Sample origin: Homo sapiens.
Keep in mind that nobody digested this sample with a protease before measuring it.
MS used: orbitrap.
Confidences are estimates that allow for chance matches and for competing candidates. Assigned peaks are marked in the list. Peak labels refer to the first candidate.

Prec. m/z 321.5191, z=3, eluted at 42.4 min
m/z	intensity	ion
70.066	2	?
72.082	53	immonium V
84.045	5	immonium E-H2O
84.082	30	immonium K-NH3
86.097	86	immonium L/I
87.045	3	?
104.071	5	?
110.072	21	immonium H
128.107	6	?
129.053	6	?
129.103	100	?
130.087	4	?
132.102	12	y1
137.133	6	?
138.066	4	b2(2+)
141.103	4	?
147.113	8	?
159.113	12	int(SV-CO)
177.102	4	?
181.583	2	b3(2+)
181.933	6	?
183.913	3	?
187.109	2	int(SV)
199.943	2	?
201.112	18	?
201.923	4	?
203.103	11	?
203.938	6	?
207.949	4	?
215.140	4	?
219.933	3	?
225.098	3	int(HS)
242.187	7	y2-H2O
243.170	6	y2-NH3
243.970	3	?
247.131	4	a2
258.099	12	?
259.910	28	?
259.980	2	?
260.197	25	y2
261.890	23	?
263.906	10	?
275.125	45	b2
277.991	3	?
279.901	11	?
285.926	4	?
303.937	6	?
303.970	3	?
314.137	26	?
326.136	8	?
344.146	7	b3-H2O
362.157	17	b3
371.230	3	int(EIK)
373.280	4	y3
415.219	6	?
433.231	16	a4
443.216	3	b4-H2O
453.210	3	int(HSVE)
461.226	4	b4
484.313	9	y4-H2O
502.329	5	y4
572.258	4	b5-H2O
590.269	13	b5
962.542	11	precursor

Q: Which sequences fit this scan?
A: HHSVEIKI - 0.99

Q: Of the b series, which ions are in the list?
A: b2, b3, b4 and b5.

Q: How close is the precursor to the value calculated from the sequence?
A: The deviation from the calculated m/z of 321.5188 is +1.0 ppm.

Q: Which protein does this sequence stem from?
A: Scaffold attachment factor B2 (SAFB2, Q14151), residues 511 to 518.